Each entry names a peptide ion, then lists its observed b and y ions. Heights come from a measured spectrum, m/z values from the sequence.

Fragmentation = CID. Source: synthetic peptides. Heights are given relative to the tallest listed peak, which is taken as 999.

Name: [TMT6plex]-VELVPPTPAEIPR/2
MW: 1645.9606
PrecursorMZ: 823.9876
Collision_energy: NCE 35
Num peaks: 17
329.239 40 b1
385.256 40 y3
458.281 150 b2
571.365 340 b3
659.872 10 y12²⁺
670.434 669 b4
682.388 30 y6
767.486 10 b5
783.436 10 y7
880.489 30 y8
965.587 20 b7
977.541 999 y9
1076.610 100 y10
1189.694 80 y11
1262.719 30 b10
1318.737 70 y12
1375.803 10 b11

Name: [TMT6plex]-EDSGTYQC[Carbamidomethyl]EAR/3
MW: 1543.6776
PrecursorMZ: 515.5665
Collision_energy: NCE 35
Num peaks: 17
175.119 68 y1
246.156 169 y2
268.118 85 y4²⁺
332.148 119 y5²⁺
359.213 17 b1
375.199 203 y3
413.679 440 y6²⁺
464.203 152 y7²⁺
474.240 119 b2
535.229 999 y4
536.230 271 y9²⁺
561.272 34 b3
618.293 85 b4
663.288 610 y5
719.341 152 b5
826.351 186 y6
882.404 85 b6

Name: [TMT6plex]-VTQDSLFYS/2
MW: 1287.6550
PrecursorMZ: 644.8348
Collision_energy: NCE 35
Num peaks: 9
269.113 242 y2
329.239 61 b1
416.182 91 y3
529.266 30 y4
558.345 30 b3
616.298 757 y5
760.404 30 b5
873.488 424 b6
1020.556 999 b7

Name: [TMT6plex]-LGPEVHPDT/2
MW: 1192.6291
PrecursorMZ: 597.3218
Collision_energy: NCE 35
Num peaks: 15
235.092 30 y2
332.145 370 y3
343.254 30 b1
400.276 10 b2
431.753 300 b6²⁺
469.204 50 y4
480.279 50 b7²⁺
497.328 10 b3
537.793 589 b8²⁺
568.273 130 y5
626.371 280 b4
697.315 40 y6
725.440 380 b5
851.389 20 y8
862.498 999 b6

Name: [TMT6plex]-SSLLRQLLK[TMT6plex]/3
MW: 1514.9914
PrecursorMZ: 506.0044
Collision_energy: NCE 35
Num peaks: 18
188.642 13 y1²⁺
245.184 13 y2²⁺
317.202 51 b1
376.276 717 y1
393.755 999 b5²⁺
404.234 51 b2
443.805 102 y5²⁺
457.785 128 b6²⁺
489.360 717 y2
514.327 115 b7²⁺
517.318 320 b3
556.889 218 y7²⁺
570.869 282 b8²⁺
600.406 192 y8²⁺
602.444 333 y3
630.402 384 b4
730.502 410 y4
1027.646 13 b7

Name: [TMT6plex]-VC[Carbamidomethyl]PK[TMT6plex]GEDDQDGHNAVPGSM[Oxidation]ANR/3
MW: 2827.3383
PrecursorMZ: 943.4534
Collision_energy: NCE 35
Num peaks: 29
489.269 94 b2
507.234 31 y4
565.326 31 b6²⁺
586.322 94 b3
622.839 406 b7²⁺
680.353 531 b8²⁺
744.382 125 b9²⁺
748.341 531 y7
792.845 62 y15²⁺
801.895 905 b10²⁺
830.406 94 b11²⁺
847.409 250 y8
898.936 500 b12²⁺
918.446 250 y9
991.476 187 b14²⁺
1000.601 31 b5
1032.489 125 y10
1041.010 999 b15²⁺
1089.536 62 b16²⁺
1118.047 62 b17²⁺
1170.545 31 y20²⁺
1226.569 281 y12
1244.671 62 b7
1250.561 94 y21²⁺
1341.596 31 y13
1359.698 94 b8
1469.655 125 y14
1584.682 62 y15
1602.783 94 b10

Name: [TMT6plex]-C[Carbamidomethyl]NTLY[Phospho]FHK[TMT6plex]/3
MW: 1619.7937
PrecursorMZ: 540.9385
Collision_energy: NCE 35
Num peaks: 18
188.642 10 y1²⁺
257.171 410 y2²⁺
330.705 140 y3²⁺
376.276 999 y1
390.201 40 b1
452.220 360 y4²⁺
504.244 120 b2
508.762 539 y5²⁺
513.335 669 y2
559.286 30 y6²⁺
605.291 210 b3
616.307 50 y7²⁺
623.270 350 b7²⁺
660.403 310 y3
718.376 579 b4
903.433 80 y4
961.405 200 b5
1108.474 140 b6

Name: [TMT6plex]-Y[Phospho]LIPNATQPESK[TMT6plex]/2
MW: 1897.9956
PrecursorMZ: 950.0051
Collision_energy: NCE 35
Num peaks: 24
376.276 110 y1
463.308 100 y2
473.200 150 b1
586.284 280 b2
592.350 30 y3
600.825 20 y9²⁺
689.403 500 y4
699.368 819 b3
713.909 20 y11²⁺
796.421 20 b4
817.462 90 y5
910.464 360 b5
918.509 480 y6
981.501 80 b6
989.547 90 y7
1082.548 20 b7
1103.589 30 y8
1200.642 999 y9
1210.607 120 b8
1307.660 10 b9
1313.726 70 y10
1426.810 60 y11
1436.702 50 b10
1523.734 40 b11